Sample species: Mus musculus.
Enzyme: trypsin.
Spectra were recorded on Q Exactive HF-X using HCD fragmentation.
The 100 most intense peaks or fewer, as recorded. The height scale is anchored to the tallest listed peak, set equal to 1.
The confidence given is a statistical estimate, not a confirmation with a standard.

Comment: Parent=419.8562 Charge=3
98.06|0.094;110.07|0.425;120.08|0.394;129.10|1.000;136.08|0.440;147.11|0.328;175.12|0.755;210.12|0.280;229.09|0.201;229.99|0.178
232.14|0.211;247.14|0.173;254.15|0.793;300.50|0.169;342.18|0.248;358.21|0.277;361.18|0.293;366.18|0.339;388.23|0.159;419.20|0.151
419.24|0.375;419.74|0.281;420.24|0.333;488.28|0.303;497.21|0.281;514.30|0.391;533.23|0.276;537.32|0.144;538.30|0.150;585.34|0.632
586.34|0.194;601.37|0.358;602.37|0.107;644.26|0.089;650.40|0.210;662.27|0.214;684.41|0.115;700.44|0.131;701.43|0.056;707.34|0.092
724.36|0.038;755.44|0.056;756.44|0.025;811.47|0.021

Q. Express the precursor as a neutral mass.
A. Evaluating 3 × (m/z − 1.00728) gives 1256.547 Da.

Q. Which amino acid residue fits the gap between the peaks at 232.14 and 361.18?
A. A difference of 129.04 is observed; it matches glutamate (E), residue mass 129.04.

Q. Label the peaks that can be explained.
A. y1+ 175.12; y2+ 232.14; y3+ 361.18; y5+ 533.23; y6+ 662.27; b3+ 366.18; b4+ 497.21; y6-H2O+ 644.26; H immonium 110.07

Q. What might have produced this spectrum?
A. HIDMVEGDEGR, probability 0.99

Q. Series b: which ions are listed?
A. b3 and b4.

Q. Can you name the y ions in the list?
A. y1, y2, y3, y5 and y6.

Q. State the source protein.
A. Hexokinase-2 (Hk2, O08528), residues 244 to 254.